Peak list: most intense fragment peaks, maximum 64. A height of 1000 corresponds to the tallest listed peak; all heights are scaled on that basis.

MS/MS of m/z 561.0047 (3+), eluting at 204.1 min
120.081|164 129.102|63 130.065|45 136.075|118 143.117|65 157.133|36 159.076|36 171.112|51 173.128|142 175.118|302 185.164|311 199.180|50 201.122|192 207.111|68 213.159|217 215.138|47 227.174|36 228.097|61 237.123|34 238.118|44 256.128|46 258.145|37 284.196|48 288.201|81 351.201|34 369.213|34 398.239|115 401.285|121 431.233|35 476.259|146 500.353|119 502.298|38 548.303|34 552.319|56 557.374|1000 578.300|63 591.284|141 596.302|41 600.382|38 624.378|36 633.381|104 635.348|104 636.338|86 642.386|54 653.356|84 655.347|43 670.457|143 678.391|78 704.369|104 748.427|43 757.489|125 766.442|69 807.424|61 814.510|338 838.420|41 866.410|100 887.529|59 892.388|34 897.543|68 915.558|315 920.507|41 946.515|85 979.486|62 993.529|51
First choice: IVANPGTITGSIGVILR
Confidence in the match: 0.99
Mods: none
Elemental formula: C75H133N21O22
Calculated monoisotopic mass: 1679.9934 Da
Mass error: -0.7 ppm
Bonds covered: 13 of 16
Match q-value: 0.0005
Observed mass: 1679.992 Da
Order not fixed by the main ion series: I1-V2, P5-T7
Fragment matches: int(VA-CO) = 143.117; int(GT) = 159.076; int(VA) = 171.112; int(SI-CO) = 173.128; y1 = 175.118; a2 = 185.164; int(IL-CO) = 199.180; int(SI) = 201.122; b2 = 213.159; int(TI) = 215.138; int(IL) = 227.174; int(PGT-H2O) = 238.118; int(PGT) = 256.128; int(GSI) = 258.145; b3 = 284.196; y2 = 288.201; int(PGTI) = 369.213; b4 = 398.239; y3 = 401.285; y4 = 500.353; y5 = 557.374; y13-H2O^2+ = 633.381; b7-H2O = 635.348; b7-NH3 = 636.338; y13^2+ = 642.386; b7 = 653.356; y6 = 670.457; b8-H2O = 748.427; y7 = 757.489; b8 = 766.442; y8 = 814.510; y9-H2O = 897.543; y9 = 915.558; b11-H2O = 993.529

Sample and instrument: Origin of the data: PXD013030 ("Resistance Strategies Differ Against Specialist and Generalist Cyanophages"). Experimental condition: organism: Synechococcus; treatment: cyanophage infection. enzyme=trypsin. Precursors were fragmented using HCD; instrument: Q Exactive.